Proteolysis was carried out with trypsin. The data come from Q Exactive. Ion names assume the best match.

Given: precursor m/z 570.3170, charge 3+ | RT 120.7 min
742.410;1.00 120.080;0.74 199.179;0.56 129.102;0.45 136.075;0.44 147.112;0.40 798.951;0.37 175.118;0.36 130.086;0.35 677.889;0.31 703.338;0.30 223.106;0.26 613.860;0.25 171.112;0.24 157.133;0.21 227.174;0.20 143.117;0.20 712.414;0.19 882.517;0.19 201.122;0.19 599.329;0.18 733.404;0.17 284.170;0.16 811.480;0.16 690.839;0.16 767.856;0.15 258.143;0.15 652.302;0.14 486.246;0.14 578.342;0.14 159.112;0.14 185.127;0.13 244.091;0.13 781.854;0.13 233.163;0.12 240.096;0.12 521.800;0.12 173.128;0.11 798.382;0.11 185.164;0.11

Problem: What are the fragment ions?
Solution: 129.102 [y1-H2O] | 130.086 [y1-NH3] | 143.117 [a2] | 147.112 [y1] | 171.112 [b2] | 258.143 [b3] | 284.170 [y2] | 486.246 [y4] | 599.329 [y5] | 712.414 [y6] | 811.480 [y7] | 882.517 [y8]

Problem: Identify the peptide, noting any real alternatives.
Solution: LGSVNENLAVLLMAHK
Certainty: confident, 99%

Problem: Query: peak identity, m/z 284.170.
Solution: Ion: y2. m/z: 284.170. Corresponds to the last 2 residues (HK), charge 1+.

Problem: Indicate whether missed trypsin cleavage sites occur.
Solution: Count: 0.

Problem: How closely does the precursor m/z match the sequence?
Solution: The calculated value is m/z 570.3187, and the resulting error is -2.9 ppm.

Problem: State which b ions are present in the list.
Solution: b2 and b3.